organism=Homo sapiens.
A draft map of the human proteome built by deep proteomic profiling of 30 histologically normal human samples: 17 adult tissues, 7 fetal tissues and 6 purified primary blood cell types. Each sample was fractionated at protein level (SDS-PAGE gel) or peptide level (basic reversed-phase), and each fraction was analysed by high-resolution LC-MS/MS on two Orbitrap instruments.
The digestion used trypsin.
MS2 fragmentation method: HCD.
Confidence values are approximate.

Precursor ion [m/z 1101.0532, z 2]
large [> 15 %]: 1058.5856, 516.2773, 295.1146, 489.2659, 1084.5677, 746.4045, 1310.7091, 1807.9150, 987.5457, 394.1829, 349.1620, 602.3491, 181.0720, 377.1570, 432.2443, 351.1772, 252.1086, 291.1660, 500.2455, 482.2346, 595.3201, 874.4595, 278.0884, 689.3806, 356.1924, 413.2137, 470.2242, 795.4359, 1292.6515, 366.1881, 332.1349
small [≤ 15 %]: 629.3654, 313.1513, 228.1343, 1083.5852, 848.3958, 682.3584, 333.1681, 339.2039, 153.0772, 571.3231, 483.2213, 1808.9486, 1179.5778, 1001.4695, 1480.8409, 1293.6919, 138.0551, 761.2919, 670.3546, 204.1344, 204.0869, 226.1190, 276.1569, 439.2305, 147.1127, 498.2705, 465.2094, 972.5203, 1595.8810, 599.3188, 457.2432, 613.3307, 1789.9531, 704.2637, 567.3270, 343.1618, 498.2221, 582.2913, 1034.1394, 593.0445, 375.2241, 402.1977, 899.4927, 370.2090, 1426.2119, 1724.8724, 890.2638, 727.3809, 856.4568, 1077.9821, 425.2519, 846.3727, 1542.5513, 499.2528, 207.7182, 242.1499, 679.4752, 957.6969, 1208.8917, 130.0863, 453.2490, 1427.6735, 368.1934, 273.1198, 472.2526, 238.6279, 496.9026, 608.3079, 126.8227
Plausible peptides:
- (+43.01)-HNVPDDGLPLQSQQLPQSGK 99%
Molecular formula: C93H149N29O33 | Error: +2.1 ppm | Share of listed intensity explained: 34% | Cleavages seen: 9 of 19 | Precursor neutral mass: 2200.092 Da | Residues the ladder does not order: P4-L8, P9-Q14, P16-Q17
Ions assigned:
ion	m/z
y5	516.28
b2	295.11
y12	1310.71
y17	1807.92
b3	394.18
b1	181.07
b3-NH3	377.16
y3	291.17
b2-NH3	278.09
a3	366.19
y6	629.37
int. PQS	313.15
int. PLQ	339.20
a1	153.08
b7-NH3	761.29
y2	204.13
y1	147.11
y5-H2O	498.27
int. LQSQ	457.24
b6-NH3	704.26
int. PDDGL	498.22
y4-NH3	402.20
int. QQL	370.21
y5-NH3	499.25
y1-NH3	130.09
int. QSG	273.12